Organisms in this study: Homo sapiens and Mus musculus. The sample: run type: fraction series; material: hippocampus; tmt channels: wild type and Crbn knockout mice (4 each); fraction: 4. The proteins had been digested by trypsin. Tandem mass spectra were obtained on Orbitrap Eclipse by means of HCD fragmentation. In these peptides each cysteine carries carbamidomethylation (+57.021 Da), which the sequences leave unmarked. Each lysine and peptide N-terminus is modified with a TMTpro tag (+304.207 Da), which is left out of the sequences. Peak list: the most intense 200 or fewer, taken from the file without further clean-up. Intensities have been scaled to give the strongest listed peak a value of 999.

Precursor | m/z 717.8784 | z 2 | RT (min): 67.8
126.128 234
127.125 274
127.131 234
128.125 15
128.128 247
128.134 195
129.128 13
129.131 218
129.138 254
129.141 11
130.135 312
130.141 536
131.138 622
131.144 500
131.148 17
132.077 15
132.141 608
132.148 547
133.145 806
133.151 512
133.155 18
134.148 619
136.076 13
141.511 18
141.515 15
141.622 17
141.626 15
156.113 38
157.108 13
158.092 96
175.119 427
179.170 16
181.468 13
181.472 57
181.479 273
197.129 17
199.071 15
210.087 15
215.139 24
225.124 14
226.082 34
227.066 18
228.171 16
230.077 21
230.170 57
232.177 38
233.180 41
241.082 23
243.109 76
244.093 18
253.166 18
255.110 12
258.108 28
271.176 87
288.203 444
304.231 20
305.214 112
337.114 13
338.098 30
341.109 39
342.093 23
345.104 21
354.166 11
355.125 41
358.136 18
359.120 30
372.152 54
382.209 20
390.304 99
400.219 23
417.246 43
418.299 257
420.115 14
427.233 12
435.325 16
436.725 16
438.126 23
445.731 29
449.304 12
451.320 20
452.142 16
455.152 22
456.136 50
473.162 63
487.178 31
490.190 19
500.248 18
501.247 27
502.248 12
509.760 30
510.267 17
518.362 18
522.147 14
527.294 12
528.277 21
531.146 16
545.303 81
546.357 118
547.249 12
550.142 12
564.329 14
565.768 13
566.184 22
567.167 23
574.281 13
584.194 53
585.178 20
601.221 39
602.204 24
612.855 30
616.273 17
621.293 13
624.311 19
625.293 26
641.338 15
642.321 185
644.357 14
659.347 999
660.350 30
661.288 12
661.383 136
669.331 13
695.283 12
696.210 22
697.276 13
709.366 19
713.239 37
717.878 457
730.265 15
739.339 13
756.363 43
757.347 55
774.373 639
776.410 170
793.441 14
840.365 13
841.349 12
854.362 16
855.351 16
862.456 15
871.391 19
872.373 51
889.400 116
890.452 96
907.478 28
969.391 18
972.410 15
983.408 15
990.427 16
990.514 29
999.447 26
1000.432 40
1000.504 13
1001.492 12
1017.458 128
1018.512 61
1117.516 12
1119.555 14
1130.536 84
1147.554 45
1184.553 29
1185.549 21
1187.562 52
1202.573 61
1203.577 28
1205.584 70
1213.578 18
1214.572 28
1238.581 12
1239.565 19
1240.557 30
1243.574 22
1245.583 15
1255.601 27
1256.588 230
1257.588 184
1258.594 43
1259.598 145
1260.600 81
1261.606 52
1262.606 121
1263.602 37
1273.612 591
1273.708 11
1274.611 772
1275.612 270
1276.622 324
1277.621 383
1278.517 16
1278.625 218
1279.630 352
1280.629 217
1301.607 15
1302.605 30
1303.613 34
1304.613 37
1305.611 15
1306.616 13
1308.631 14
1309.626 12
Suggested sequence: LQDDNQELR, high
PTMs: only the fixed ones; Formula: C53[13C]7H100N16[15N]2O22; Explained intensity: 65%; Bond coverage: 8 of 8; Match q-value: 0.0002
Annotation: 126.128 reporter; 127.125 reporter; 127.131 reporter; 128.125 reporter; 128.128 reporter; 128.134 reporter; 129.128 reporter; 129.131 reporter; 129.138 reporter; 129.141 reporter; 130.135 reporter; 130.141 reporter; 131.138 reporter; 131.144 reporter; 131.148 reporter; 132.141 reporter; 132.148 reporter; 133.145 reporter; 133.151 reporter; 133.155 reporter; 134.148 reporter; 157.108 y1-18; 158.092 y1-17; 175.119 y1; 230.077 int. DN; 243.109 int. NQ; 244.093 int. QD; 258.108 int. QE; 271.176 y2-17; 288.203 y2; 305.214 whole tag; 345.104 int. DDN; 358.136 int. DNQ; 359.120 int. QDD; 372.152 int. NQE; 390.304 a1; 400.219 y3-17; 417.246 y3; 418.299 b1; 473.162 int. QDDN; 487.178 int. DNQE; 518.362 a2; 527.294 y4-18; 528.277 y4-17; 545.303 y4; 546.357 b2; 641.338 y5-18; 642.321 y5-17; 644.357 b3-17; 659.347 y5; 660.350 y5 M+1; 661.383 b3; 709.366 precursor-17(2+); 717.878 precursor(2+); 756.363 y6-18; 757.347 y6-17; 774.373 y6; 776.410 b4; 862.456 a5; 871.391 y7-18; 872.373 y7-17; 889.400 y7; 890.452 b5; 990.514 a6; 999.447 y8-18; 1000.432 y8-17; 1000.504 b6-18; 1001.492 b6-17; 1017.458 y8; 1018.512 b6; 1119.555 a7; 1130.536 b7-17; 1147.554 b7